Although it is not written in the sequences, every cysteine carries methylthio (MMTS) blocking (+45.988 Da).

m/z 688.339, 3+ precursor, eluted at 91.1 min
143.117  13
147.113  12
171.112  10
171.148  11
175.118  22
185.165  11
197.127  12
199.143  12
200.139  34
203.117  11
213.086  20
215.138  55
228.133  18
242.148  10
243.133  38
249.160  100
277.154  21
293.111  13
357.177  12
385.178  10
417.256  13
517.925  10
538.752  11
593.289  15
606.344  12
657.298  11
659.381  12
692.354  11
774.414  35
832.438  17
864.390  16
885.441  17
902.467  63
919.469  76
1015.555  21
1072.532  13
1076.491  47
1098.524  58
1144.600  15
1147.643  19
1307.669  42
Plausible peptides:
* LEEGNNVYEIQDLEK[GG]R | fairly confident, 90%
Modified residues: a diglycine remnant of ubiquitin on K15
Molecular formula: C87H139N25O33
Theoretical neutral mass: 2061.9967 Da
Share of listed intensity explained: 35%
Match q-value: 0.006
Peaks accounted for:
- y1, 175.118
- a2, 215.138
- b2, 243.133
- internal IQD, 357.177
- y2, 417.256
- y4, 659.381
- y5, 774.414
- y6-17, 885.441
- y6, 902.467
- y7, 1015.555
- y8, 1144.600
- y9, 1307.669

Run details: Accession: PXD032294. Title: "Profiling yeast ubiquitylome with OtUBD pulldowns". The sample was sourced from Saccharomyces cerevisiae. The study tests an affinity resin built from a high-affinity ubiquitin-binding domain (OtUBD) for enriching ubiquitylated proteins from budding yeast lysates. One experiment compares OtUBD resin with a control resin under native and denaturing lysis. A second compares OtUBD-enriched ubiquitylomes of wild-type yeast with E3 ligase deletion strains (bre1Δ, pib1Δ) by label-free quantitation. Conditions of this sample: material: whole cell lysate, affinity pulldown eluate; medium: YPD; time: mid-exponential phase. Enzyme used for proteolysis: trypsin. Instrument of acquisition: Q Exactive.